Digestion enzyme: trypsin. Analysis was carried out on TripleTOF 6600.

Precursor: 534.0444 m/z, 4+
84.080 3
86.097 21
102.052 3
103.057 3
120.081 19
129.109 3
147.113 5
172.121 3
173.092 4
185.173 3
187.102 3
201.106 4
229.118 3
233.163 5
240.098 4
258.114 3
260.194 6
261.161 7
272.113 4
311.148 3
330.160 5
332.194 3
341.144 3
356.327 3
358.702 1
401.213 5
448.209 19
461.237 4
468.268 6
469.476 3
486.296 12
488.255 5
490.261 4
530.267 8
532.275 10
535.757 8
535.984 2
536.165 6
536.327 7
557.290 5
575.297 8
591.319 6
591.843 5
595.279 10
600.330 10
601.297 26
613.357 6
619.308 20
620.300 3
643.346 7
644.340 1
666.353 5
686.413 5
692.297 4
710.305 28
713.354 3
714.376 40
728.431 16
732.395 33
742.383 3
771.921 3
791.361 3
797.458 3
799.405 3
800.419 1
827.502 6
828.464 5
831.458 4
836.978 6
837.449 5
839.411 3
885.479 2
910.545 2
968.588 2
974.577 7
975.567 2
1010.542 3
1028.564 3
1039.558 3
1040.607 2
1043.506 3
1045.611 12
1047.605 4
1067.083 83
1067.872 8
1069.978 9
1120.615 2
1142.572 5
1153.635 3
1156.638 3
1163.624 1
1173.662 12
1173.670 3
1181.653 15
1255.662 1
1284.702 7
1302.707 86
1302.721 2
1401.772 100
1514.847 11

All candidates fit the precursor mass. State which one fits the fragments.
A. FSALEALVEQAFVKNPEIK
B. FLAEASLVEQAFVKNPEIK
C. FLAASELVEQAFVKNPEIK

Candidate B.

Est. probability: 99%
Peaks accounted for: 84.080 K-NH3 immonium, 86.097 L/I immonium, 120.081 F immonium, 147.113 y1, 229.118 internal-VE, 233.163 a2, 260.194 y2, 261.161 b2, 332.194 b3, 341.144 internal-NPE, 461.237 b4, 486.296 y4, 532.275 b5, 600.330 y5, 601.297 b6-H2O, 619.308 b6, 643.346 y11-NH3 2+, 714.376 b7-H2O, 728.431 y6, 732.395 b7, 827.502 y7, 828.464 y15-NH3 2+, 831.458 b8, 836.978 y15 2+, 974.577 y8, 1028.564 y9-NH3, 1045.611 y9, 1067.083 parent 2+, 1142.572 b11-NH3, 1156.638 y10-NH3, 1173.662 y10, 1284.702 y11-H2O, 1302.707 y11, 1401.772 y12, 1514.847 y13